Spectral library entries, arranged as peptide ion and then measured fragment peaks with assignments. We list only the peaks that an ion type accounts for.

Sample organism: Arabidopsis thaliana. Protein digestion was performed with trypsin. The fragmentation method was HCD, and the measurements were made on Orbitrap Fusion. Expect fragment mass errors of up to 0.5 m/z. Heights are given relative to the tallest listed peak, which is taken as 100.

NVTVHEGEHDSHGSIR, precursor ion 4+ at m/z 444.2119
454.6  100 y8 2+ or y12 3+
681.0  55 y12 2+
432.2  45 y4
329.0  37 y6 2+
656.3  18 y6
603.2  18 b11 2+ or y11-H2O 2+
612.2  18 y11 2+
771.4  17 y7
547.7  15 y10 2+
433.2  15 y4 isotope
375.2  11 y3
772.6  8 y7 isotope
510.2  8 y9-H2O 2+
288.2  7 y2
Certainty: 0.99

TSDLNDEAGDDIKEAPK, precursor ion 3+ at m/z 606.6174
701.6  100 y13 2+
244.2  64 y2
304.1  50 b3
1043.5  46 y10
972.5  45 y9
806.5  40 y15-H2O 2+
522.4  40 y10 2+
286.1  39 b3-H2O
1044.5  37 y10 isotope
815.3  36 y15 2+
973.4  36 y9 isotope
572.4  27 y5
859.4  25 y16 2+
315.2  24 y3
444.3  22 y4
685.4  20 y6
644.2  20 y12 2+
343.3  20 y6 2+
1172.5  19 y11
800.4  18 y7
757.8  16 y14 2+
586.7  14 y11 2+
573.6  12 y5 isotope
458.2  12 y8 2+
1173.5  11 y11 isotope
Certainty: 0.99

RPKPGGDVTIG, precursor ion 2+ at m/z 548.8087
454.9  100 b9 2+
908.5  59 b9
708.4  43 b7
807.4  41 b8
354.9  37 b7 2+
909.4  34 b9 isotope
254.1  31 b2
709.4  20 b7 isotope
382.3  20 b3
808.4  18 b8 isotope
539.8  9 parent-H2O 2+
690.4  9 b7-H2O
290.1  8 y3
Certainty: 0.99

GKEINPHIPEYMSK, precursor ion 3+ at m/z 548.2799
754.4  100 y6
755.3  51 y6 isotope
867.4  40 y7
776.4  37 b7
388.7  33 b7 2+
729.6  26 y12 2+
868.5  22 y7 isotope
234.1  19 y2
528.3  17 y4
777.5  17 b7 isotope
608.3  16 y10 2+
551.2  13 y9 2+
720.4  10 y12-H2O 2+
315.2  10 b3
445.3  10 b8 2+
1101.5  9 y9
365.1  8 y3
889.4  8 b8
377.6  8 y6 2+
502.7  7 y8 2+
736.4  7 y6-H2O
216.1  7 y2-H2O
558.3  6 b10 2+
297.1  6 b3-H2O
657.4  6 y5
Certainty: 0.99